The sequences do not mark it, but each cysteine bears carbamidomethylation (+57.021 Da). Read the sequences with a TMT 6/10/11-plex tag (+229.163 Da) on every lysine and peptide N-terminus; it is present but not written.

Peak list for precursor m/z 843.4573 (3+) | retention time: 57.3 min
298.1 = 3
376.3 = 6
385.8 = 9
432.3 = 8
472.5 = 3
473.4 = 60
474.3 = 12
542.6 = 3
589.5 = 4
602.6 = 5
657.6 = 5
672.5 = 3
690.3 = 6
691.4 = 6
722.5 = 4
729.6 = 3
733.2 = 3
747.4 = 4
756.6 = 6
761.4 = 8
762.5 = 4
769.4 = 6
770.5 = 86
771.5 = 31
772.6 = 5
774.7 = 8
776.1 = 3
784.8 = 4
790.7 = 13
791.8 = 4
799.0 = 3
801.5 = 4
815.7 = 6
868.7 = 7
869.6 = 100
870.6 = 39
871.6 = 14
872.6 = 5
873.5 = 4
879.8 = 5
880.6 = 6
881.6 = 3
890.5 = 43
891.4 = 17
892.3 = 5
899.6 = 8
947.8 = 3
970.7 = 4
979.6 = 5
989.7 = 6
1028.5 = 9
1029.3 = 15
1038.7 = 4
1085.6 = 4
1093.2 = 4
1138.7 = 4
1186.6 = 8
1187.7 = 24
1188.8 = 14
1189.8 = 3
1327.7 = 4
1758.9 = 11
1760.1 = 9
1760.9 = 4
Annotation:
y1 +K 376.3
y2 +P 473.4
y6 899.6
y7 +A 970.7
y8 +D 1085.6
y9 +T 1186.6
b2 +AM 432.3
b7 869.6
b10 +PAT 1138.7
b13++ +GFT 722.5
b15++ +DA 815.7
b19++ 1028.5
b11-H2O++ 589.5
y5++ or b6++ 385.8
y5 or b6 770.5
y15 or b16 1758.9
y2 isotope 474.3
b7 isotope 870.6
Suggested sequence: AMPGALVPATGFTDAEPAEPK
Confidence: 99%
Calculated mass: 2527.3398 Da; Mass error: +4.1 ppm; Intensity explained: 52%; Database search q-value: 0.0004; From protein: ABM domain-containing protein (PCAL00307_LOCUS11708, A0A6S8UZZ7); Position in protein: 141-161; Taxon: Pelagomonas calceolata; Neutral mass: 2527.350 Da; Order not shown by the fragments: A1-M2, P3-V7, P8-T10, G11-F12, E16-E19

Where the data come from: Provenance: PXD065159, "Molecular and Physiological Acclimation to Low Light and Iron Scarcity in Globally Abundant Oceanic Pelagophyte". Sample source (organism): Pelagomonas calceolata. Digestion protease: trypsin. Recorded with CID fragmentation (instrument: LTQ Orbitrap Velos). Fragment m/z values are accurate only to about 0.5.